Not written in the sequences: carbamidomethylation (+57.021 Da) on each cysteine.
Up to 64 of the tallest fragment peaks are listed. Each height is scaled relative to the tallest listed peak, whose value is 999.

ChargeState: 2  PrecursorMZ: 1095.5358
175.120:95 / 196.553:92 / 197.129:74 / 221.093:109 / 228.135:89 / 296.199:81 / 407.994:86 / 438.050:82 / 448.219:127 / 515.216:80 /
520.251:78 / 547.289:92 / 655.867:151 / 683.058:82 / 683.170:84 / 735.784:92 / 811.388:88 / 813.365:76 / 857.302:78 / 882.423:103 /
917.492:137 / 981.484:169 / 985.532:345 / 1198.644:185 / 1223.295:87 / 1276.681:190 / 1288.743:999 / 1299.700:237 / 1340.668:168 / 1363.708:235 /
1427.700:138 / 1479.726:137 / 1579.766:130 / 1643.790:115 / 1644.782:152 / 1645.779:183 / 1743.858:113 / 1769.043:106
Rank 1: YGVQVTDSPYVVASM[Oxidation]GIMTR
Match confidence: 0.50
Runners-up: YGVQVTDSPYVVASMGIM[Oxidation]TR (prob. 0.40)
Protein's organism: Sparus aurata
Fragment annotation, assuming the first:
175.120:95 "y(1)" / 196.553:92 "?" / 197.129:74 "?" / 221.093:109 "b(2)" / 228.135:89 "?" / 296.199:81 "?" / 407.994:86 "?" / 438.050:82 "?" / 448.219:127 "b(4)" / 515.216:80 "?" /
520.251:78 "?" / 547.289:92 "b(5)" / 655.867:151 "?" / 683.058:82 "?" / 683.170:84 "?" / 735.784:92 "?" / 811.388:88 "y(7)" / 813.365:76 "?" / 857.302:78 "?" / 882.423:103 "y(8)" /
917.492:137 "y(9)-CH4SO" / 981.484:169 "y(9)" / 985.532:345 "?" / 1198.644:185 "?" / 1223.295:87 "?" / 1276.681:190 "y(12)-CH4SO" / 1288.743:999 "?" / 1299.700:237 "?" / 1340.668:168 "y(12)" / 1363.708:235 "y(13)-CH4SO" /
1427.700:138 "y(13)" / 1479.726:137 "?" / 1579.766:130 "?" / 1643.790:115 "y(15)" / 1644.782:152 "y(15) 13C" / 1645.779:183 "y(15) 13C2" / 1743.858:113 "?" / 1769.043:106 "?"

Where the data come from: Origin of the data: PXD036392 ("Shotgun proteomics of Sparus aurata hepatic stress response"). organism=Sparus aurata. The sample: material: liver; trial: overcrowding; time: 54 days. The peptides come from proteins digested with trypsin. Acquired on Q Exactive.